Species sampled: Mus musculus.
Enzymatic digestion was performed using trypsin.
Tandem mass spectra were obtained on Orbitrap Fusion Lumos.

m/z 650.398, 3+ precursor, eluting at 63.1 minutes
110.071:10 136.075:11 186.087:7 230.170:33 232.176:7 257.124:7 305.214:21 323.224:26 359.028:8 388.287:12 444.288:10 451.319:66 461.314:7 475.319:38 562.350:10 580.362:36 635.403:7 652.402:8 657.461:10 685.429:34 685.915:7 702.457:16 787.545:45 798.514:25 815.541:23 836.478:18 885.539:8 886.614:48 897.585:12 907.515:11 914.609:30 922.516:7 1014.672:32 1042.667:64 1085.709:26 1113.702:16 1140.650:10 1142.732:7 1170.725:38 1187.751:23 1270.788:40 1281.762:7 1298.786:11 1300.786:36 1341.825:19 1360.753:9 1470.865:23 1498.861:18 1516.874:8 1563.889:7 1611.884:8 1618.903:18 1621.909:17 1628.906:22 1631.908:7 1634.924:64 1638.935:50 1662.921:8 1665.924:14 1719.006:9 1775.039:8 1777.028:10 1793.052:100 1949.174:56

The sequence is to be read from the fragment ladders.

The precursor, m/z 650.398 with charge state 3+, has neutral mass 1948.172 Da.

y-ion series, C-terminus onward, starting at 19.018 (water plus a proton):
y1 451.319: +432.301 = K(+304.21)
y2 580.362: +129.043 = E
y 836.478: +256.116 = perhaps Q + Q
y 907.515: +71.037 = A
Last y -> MH+ (whole peptide): 1041.66 = a gap, not read here

The b ions, taken from the N-terminus, build up from a proton (1.007):
b1 461.314: +460.307 = R with the terminal +304.21
b3 702.457: +241.143 = maybe L/I + Q; order not shown
b4 815.541: +113.084 = L/I
b5 914.609: +99.068 = V
b6 1042.667: +128.058 = Q
b7 1113.702: +71.035 = A
b8 1170.725: +57.023 = G
b9 1298.786: +128.061 = Q
b11 1498.861: +200.075 = maybe A + E; order not shown
From the last b ion to the whole peptide (MH+ - H2O): 432.31 = K(+304.21)

Joining the ladders at b 1298.786 and y 580.362: 71.04 = A

Putting the steps together: [TMTpro]-R[241.143]LVQAGQAEK[TMTpro]. This is not a full sequence. L stands for leucine or isoleucine, which have the same mass.

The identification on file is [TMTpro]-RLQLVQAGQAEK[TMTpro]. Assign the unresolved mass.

241.143: LQ, 241.143 by calculation
Total: 1948.171 Da calculated, 1948.172 Da from the precursor.

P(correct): 99%
Identified fragments: internal QAG at 257.124, cleaved tag at 305.214, y1 at 451.319, b1 at 461.314, y2-18 at 562.350, y2 at 580.362, b3-17 at 685.429, b3 at 702.457, a4 at 787.545, b4-17 at 798.514, b4 at 815.541, y5 at 836.478, a5 at 886.614, b5-17 at 897.585, y6 at 907.515, b5 at 914.609, a6 at 1014.672, b6 at 1042.667, a7 at 1085.709, b7 at 1113.702, a8 at 1142.732, b8 at 1170.725, a9 at 1270.788, b9-17 at 1281.762, b9 at 1298.786, y11-18 at 1470.865, b11 at 1498.861, precursor at 1949.174